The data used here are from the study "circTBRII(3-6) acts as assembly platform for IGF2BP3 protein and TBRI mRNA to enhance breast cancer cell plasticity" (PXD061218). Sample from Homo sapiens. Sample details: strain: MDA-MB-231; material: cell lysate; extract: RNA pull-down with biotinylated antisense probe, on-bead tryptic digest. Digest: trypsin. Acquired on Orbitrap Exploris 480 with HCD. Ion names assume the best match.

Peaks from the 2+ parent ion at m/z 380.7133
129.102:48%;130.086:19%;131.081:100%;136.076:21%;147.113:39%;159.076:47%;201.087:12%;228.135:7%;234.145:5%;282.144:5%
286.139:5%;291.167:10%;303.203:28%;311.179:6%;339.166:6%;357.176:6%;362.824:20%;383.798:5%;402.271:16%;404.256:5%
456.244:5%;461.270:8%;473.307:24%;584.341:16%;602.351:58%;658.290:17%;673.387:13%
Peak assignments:
147.113,y1 +K
303.203,y3 +GV
402.271,y4 +V
473.307,y5 +A
602.351,y6 +E
673.387,y7 +A
159.076,b2 +SA
129.102,y1-H2O
130.086,y1-NH3
584.341,y6-H2O
131.081,a2
201.087,internal-AE
228.135,internal-AVG
357.176,internal-EAVG
Proposed peptide: SAEAVGVK - 0.99
Modified residues: none
Theoretical neutral mass: 759.4127 Da
Mass error: -0.8 ppm
Intensity explained: 79%
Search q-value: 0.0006
Taxon: Homo sapiens
Measured neutral mass: 759.412 Da
Order not fixed by the main ion series: G6-V7